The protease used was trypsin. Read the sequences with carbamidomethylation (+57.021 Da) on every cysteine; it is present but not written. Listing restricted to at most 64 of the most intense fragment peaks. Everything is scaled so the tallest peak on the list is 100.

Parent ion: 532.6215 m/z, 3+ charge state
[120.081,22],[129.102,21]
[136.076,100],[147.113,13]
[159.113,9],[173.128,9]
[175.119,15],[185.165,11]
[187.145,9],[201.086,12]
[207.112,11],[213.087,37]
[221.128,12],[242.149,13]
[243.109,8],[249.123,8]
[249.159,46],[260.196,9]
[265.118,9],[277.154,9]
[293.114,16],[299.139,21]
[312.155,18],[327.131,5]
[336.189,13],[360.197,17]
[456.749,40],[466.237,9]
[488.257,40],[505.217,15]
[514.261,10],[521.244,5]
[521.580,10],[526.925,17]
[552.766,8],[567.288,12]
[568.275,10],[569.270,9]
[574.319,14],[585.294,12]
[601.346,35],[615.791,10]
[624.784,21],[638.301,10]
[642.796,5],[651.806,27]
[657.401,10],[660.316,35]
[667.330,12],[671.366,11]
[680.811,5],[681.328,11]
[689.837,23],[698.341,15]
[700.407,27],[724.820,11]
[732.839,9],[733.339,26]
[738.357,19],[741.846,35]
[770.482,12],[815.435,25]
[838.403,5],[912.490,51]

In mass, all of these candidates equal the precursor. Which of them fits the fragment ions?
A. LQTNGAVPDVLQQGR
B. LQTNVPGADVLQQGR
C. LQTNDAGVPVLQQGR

Choose A, LQTNGAVPDVLQQGR.

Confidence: 99%
Fragment matches: y1 at 175.119, b2 at 242.149, int NGA at 243.109, int VPD at 312.155, y3 at 360.197, y8²⁺ at 456.749, y4 at 488.257, b5 at 514.261, b6-H2O at 567.288, b6-NH3 at 568.275, b6 at 585.294, y5 at 601.346, b7-NH3 at 667.330, y6 at 700.407, y7 at 815.435, y8 at 912.490